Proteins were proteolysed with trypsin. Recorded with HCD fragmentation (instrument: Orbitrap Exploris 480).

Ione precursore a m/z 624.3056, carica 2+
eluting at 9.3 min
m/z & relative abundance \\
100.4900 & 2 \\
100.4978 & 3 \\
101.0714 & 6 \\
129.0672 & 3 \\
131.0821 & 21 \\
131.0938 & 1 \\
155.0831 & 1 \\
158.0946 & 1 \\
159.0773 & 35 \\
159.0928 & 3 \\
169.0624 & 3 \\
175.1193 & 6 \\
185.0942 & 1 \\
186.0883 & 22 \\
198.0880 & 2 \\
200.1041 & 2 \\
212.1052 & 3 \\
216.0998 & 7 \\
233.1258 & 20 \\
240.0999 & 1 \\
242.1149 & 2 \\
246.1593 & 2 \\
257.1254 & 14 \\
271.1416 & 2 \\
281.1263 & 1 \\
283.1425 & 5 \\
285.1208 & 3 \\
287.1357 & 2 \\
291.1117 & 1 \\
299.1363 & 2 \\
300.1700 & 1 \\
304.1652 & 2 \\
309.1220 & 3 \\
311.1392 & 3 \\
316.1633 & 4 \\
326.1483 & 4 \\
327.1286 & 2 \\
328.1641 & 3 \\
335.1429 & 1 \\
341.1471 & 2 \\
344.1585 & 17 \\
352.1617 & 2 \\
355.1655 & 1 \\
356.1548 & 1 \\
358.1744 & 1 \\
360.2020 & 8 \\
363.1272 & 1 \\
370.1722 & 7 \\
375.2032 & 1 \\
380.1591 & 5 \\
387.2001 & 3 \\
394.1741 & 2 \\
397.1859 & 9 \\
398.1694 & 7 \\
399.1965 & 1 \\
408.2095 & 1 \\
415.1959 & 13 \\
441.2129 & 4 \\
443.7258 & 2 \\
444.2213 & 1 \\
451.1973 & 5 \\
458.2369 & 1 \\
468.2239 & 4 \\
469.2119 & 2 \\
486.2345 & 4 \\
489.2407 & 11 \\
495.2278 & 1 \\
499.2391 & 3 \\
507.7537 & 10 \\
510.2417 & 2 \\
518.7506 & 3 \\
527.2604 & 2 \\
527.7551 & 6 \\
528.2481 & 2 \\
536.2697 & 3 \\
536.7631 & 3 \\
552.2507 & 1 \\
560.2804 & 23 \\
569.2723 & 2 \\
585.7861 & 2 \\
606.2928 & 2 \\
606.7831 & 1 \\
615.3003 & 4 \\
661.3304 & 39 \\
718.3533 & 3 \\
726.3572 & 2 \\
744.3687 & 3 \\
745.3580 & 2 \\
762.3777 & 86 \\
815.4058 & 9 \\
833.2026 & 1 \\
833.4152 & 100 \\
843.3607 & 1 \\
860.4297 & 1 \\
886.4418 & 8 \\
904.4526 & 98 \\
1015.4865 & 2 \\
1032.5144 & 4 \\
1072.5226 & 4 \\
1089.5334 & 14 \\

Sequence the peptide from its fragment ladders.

Precursor (2+) at m/z 624.3056: neutral mass 1246.597 Da.

y ladder, starting at 19.018 for water plus a proton, read from the C-terminus:
y1 175.1193: +156.1015 = R
y2 246.1593: +71.0400 = A
y3 360.2020: +114.0427 = N
y4 489.2407: +129.0387 = E
y5 560.2804: +71.0397 = A
y6 661.3304: +101.0500 = T
y7 762.3777: +101.0473 = T
y8 833.4152: +71.0375 = A
y9 904.4526: +71.0374 = A
y10 1032.5144: +128.0618 = Q
y11 1089.5334: +57.0190 = G
From the last y ion to the whole peptide (MH+): 158.07 = a gap (could be A + S, or G + T, in either order)

b ions in order from the N-terminus, measured from a proton (1.007):
b2 159.0773: +158.0700 = a gap (could be A + S, or G + T, in either order)
b3 216.0998: +57.0225 = G
b4 344.1585: +128.0587 = Q
b5 415.1959: +71.0374 = A
b6 486.2345: +71.0386 = A

What the steps support is {158.0700}GQAATTAENAR; they leave the rest open.

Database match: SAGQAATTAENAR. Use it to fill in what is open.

- SA: calculated 158.069, observed 158.0700
The peptide's calculated mass is 1246.590 Da.

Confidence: confident
Peak labels: imm(Q) = 101.0714; int. AG = 129.0672; a2 = 131.0821; y1-NH3 = 158.0946; b2 = 159.0773; y1 = 175.1193; int. GQ = 186.0883; b3-H2O = 198.0880; int. QA = 200.1041; b3 = 216.0998; y2 = 246.1593; int. AGQ = 257.1254; int. QAA = 271.1416; a4 = 316.1633; b4-H2O = 326.1483; b4-NH3 = 327.1286; int. AGQA = 328.1641; b4 = 344.1585; y3 = 360.2020; a5 = 387.2001; b5-H2O = 397.1859; b5-NH3 = 398.1694; y8-H2O++ = 408.2095; b5 = 415.1959; y9-H2O++ = 443.7258; y9-NH3++ = 444.2213; a6 = 458.2369; b6-H2O = 468.2239; b6-NH3 = 469.2119; b6 = 486.2345; y4 = 489.2407; y10-H2O++ = 507.7537; y11-H2O++ = 536.2697; y11-NH3++ = 536.7631; y5 = 560.2804; b7-H2O = 569.2723; parent-H2O++ = 615.3003; y6 = 661.3304; y7-H2O = 744.3687; y7-NH3 = 745.3580; y7 = 762.3777; y8-H2O = 815.4058; y8 = 833.4152; y9-H2O = 886.4418; y9 = 904.4526; y10-NH3 = 1015.4865; y10 = 1032.5144; y11 = 1089.5334